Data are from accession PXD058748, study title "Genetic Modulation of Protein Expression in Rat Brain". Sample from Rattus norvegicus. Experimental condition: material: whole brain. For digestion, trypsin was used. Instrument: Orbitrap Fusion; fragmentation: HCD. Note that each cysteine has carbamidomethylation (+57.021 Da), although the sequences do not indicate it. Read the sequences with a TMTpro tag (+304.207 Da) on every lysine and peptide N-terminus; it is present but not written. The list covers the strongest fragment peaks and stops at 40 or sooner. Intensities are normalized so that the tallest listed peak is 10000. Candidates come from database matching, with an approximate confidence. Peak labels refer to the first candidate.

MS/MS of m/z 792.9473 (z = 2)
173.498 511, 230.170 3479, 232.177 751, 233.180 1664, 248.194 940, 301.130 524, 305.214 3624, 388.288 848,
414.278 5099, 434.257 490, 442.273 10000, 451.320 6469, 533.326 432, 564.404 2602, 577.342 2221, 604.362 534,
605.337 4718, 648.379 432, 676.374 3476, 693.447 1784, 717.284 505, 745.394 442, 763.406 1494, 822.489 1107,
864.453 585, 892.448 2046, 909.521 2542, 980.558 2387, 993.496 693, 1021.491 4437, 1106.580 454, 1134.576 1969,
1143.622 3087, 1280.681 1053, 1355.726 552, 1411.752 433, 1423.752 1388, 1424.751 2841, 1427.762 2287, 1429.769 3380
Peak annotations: 442.27 b1 | 451.32 y1 | 414.28 a1 | 605.34 b2 | 1021.49 b6 | 305.21 cleaved tag | 676.37 b3 | 1143.62 y7 | 564.40 y2 | 909.52 y5 | 980.56 y6 | 577.34 a2 | 892.45 b5 | 1134.58 b7 | 693.45 y3 | 763.41 b4 | 822.49 y4 | 993.50 a6 | 864.45 a5 | 1106.58 a7 | 745.39 b4-H2O | 648.38 a3
Candidates, best first:
1. HYASEEIK	99%
Elemental formula: C59[13C]14H115N13[15N]4O21
Calculated mass: 1583.8805 Da
Precursor error: -0.3 ppm
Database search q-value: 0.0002
Order taken from the database: none